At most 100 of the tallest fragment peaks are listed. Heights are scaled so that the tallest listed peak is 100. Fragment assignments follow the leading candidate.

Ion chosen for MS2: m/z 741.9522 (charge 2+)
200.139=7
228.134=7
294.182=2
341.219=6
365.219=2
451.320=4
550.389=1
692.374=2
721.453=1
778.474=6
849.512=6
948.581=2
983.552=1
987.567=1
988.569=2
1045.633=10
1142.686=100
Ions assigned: y1 at 451.32, y2 at 550.39, y4 at 721.45, y5 at 778.47, y6 at 849.51, y7 at 948.58, y8 at 1045.63, y9 at 1142.69, b2 at 228.13, b3 at 341.22, a2 at 200.14, PPV internal at 294.18, PPVA internal at 365.22
First choice: NLIPPVAGGNVK[TMTpro] (99%)
Mods: a TMTpro tag on K12; Monoisotopic mass: 1481.8891 Da; Mass error: +0.5 ppm; Bonds covered: 9 of 11; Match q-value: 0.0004

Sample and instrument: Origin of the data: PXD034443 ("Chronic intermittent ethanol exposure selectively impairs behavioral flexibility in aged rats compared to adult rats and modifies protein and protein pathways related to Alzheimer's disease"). This one is from Rattus norvegicus. Conditions of this sample: material: hippocampus; time: young adult (8 weeks old at start); tmt mix: ethanol gavage and water gavage rats; fraction: 4. The protease here was trypsin. Measurements were performed with Q Exactive HF as the instrument.